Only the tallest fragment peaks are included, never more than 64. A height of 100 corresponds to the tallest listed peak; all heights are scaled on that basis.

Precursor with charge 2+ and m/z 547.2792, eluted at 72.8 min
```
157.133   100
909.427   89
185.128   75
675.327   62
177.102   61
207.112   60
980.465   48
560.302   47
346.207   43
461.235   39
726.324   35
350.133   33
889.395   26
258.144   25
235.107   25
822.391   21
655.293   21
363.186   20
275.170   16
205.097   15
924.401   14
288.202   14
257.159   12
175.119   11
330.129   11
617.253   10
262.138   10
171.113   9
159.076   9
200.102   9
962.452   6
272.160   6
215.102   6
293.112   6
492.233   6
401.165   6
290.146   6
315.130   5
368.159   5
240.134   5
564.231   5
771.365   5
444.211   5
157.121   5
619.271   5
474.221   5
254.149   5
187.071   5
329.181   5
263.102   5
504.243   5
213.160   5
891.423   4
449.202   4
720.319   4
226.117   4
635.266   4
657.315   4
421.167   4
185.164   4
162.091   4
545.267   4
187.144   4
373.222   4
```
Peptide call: IASFDVDAQK
Posterior probability: 99%
Modifications: none; Elemental formula: C48H76N12O17; Calculated monoisotopic mass: 1092.5451 Da; Explained intensity: 70%; Cleavages seen: 8 of 9; Observed mass: 1092.544 Da
Peak labels:
mz,ion
157.133,a2
159.076,AS internal
185.128,b2
187.071,DA internal
200.102,AQ internal
207.112,SF-CO internal
215.102,DV internal
235.107,SF internal
254.149,b3-H2O
257.159,y2-H2O
258.144,y2-NH3
263.102,FD internal
272.160,b3
275.170,y2
315.130,DAQ internal
329.181,y3-NH3
330.129,DVD internal
346.207,y3
350.133,SFD internal
401.165,DVDA internal
421.167,ASFD internal
444.211,y4-NH3
449.202,SFDV internal
461.235,y4
560.302,y5
657.315,y6-H2O
675.327,y6
822.391,y7
891.423,y8-H2O
909.427,y8
962.452,y9-H2O
980.465,y9

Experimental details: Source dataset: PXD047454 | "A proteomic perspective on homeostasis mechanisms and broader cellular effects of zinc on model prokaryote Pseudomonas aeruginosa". Source organism: Pseudomonas aeruginosa PAO1. The sample: material: cells; medium: M9 minimal medium; time: 16 h (mid-log phase). Peptides were generated by digestion with trypsin. Acquired on Q Exactive.